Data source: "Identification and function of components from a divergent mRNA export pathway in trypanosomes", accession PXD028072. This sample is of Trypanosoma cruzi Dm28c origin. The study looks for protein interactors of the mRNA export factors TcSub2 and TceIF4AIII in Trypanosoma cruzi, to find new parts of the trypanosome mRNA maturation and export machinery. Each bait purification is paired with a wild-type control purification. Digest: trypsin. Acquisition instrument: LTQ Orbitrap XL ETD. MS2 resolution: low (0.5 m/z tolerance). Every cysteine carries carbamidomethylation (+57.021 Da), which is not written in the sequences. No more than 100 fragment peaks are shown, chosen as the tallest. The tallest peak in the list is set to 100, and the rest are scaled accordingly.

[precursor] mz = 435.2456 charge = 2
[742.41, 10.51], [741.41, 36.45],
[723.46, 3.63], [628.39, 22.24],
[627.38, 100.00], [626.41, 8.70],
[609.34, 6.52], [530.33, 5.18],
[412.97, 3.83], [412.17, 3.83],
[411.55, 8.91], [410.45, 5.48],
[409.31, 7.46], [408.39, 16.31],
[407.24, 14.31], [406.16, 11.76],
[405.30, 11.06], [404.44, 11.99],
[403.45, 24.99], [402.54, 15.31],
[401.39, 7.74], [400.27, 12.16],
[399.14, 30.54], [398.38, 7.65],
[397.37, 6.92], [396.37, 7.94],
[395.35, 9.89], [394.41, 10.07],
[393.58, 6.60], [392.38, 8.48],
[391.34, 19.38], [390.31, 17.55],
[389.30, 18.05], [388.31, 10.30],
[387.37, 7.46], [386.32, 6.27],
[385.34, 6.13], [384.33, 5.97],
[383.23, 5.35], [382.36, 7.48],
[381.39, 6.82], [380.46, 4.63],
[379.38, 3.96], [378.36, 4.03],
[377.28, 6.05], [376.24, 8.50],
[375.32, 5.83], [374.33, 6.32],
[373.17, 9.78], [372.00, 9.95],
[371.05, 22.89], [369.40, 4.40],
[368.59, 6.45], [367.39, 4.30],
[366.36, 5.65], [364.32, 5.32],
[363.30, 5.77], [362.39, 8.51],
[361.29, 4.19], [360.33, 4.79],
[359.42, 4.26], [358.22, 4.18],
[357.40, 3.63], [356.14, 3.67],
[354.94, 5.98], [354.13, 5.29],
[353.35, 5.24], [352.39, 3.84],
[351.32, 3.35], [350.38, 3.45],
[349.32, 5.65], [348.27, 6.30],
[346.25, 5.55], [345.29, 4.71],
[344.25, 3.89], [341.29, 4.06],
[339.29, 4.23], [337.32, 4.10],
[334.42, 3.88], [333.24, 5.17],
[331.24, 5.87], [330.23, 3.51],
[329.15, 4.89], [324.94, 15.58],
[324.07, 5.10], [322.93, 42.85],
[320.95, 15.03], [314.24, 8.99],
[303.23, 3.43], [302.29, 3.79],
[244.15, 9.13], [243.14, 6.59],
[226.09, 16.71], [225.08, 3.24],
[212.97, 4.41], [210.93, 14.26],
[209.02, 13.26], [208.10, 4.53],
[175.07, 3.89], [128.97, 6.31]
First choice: KNPGASAPK
Confidence: very high, 99%
PTMs: none; Elemental formula: C37H64N12O12; Calculated monoisotopic mass: 868.4767 Da; Error: -0.0 ppm; Intensity explained: 24%; Cleavages seen: 4 of 8; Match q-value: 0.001; Order taken from the database: G4-A7, P8-K9
Fragment assignments:
225.08 b2-H2O
226.09 b2-NH3 or y2-H2O
243.14 b2
244.15 y2
362.39 b8^2+ or y8-H2O^2+
530.33 y6
626.41 b7
627.38 y7
628.39 y7 13C
741.41 y8
742.41 y8 13C